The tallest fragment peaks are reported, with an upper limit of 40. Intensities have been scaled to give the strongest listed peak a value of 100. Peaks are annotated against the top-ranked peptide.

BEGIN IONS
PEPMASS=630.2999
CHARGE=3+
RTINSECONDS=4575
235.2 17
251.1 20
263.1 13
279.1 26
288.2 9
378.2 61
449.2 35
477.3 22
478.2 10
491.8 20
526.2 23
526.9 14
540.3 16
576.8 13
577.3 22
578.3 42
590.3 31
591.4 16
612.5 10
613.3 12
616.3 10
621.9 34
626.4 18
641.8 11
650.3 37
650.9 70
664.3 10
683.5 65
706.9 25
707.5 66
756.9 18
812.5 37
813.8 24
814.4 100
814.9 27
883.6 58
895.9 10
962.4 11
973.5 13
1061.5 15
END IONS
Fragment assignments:
- y9++, 526.2
- y10++, 576.8
- y12++, 706.9
- y14++, 814.4
- b2, 263.1
- b3, 378.2
- b4, 477.3
- b5, 590.3
- a2, 235.2
- y11++ or b11++, 650.3
Suggested sequence: VYDVLFTPEHPDEEAK [99%]
Monoisotopic mass: 1887.8891 Da; Error: -5.9 ppm; Backbone bonds with an ion: 6 of 15; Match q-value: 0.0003; Observed mass: 1887.878 Da; Residues the ladder does not order: V1-Y2, P8-K16

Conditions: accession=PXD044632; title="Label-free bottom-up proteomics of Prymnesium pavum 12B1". Origin (species): Prymnesium parvum. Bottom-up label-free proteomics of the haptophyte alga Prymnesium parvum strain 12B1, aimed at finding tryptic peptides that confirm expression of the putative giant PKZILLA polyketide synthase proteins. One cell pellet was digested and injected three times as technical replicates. Conditions of this sample: strain: 12B1; material: lyophilized cell pellet; extract: tryptic peptides (urea/SDS lysate). Digestion protease: trypsin. Instrument = Orbitrap Fusion; fragmentation = CID. Expect fragment mass errors of up to 0.5 m/z.